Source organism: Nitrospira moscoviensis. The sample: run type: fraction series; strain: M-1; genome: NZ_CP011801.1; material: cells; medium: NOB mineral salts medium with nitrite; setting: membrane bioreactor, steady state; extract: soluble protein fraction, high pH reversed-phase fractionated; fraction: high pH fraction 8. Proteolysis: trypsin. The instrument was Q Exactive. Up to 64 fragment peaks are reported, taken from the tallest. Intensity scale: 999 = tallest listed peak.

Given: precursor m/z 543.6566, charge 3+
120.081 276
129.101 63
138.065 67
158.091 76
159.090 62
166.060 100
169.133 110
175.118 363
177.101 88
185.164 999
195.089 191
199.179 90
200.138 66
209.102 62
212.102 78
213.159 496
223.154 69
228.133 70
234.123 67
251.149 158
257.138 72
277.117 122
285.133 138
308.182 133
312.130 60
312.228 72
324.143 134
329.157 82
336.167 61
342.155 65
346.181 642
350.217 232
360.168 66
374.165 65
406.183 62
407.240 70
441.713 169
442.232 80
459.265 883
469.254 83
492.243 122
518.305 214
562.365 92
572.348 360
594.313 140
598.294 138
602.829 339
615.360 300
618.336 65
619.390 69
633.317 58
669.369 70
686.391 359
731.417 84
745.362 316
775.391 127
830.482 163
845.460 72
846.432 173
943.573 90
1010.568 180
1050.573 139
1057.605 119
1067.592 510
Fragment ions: 175.118 y1 +R | 346.181 y3 +GN | 459.265 y4 +L | 572.348 y5 +L | 686.391 y6 +N | 1010.568 y9 +PNL | 1067.592 y10 +G | 602.829 y11^2+ +H | 213.159 b2 +VL | 312.228 b3 +V | 562.365 b5 +LH | 619.390 b6 +G | 830.482 b8 +PN | 943.573 b9 +L | 1057.605 b10 +N | 158.091 y1-NH3 | 329.157 y3-NH3 | 669.369 y6-NH3 | 1050.573 y10-NH3 | 594.313 y11-NH3^2+ | 185.164 a2 | 200.138 internal-NL-CO | 212.102 internal-PN | 223.154 internal-LH-CO | 228.133 internal-NL | 251.149 internal-LH | 350.217 internal-VLH | 406.183 internal-HGPN | 407.240 internal-VLHG
Putative peptide: VLVLHGPNLNLLGNR
Est. probability: 99%
Monoisotopic mass: 1627.9522 Da
Bond coverage: 11 of 14
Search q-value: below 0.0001
From protein: 3-dehydroquinate dehydratase (aroQ, A0A0K2GD24)
Location: 4-18
Protein's organism: Nitrospira moscoviensis
Neutral mass: 1627.948 Da
Order not fixed by the main ion series: V1-L2, P7-N8, G13-N14